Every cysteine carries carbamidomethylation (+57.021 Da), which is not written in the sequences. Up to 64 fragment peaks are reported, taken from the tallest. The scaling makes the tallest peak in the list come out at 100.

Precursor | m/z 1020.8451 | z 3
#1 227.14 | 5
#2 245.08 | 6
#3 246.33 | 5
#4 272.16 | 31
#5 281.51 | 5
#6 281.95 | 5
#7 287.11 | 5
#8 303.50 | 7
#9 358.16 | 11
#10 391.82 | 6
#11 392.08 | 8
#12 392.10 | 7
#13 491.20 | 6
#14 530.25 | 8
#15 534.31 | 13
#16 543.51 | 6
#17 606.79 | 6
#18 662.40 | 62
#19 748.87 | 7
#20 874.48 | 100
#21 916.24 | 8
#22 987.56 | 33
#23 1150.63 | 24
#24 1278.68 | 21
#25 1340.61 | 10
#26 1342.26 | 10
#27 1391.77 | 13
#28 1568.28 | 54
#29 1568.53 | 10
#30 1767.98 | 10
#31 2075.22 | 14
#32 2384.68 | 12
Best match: TAVLDELFTNSSDEFLQYLPDKPVYR
Est. probability: 0.90
Mods: none; Calculated mass: 3059.5128 Da; Precursor mass error: +0.2 ppm; Explained intensity: 59%; Order not fixed by the main ion series: T1-V3, L4-F15, P20-D21, P23-R26
What each peak is: [(874.48, "y7+"), (662.40, "y5+"), (987.56, "y8+"), (272.16, "b3+"), (1150.63, "y9+"), (1278.68, "y10+"), (534.31, "y4+"), (1391.77, "y11+"), (358.16, "LDE internal"), (245.08, "DE internal")]

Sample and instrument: Sample source (organism): Schistosoma mansoni. Proteins were cut into peptides with trypsin.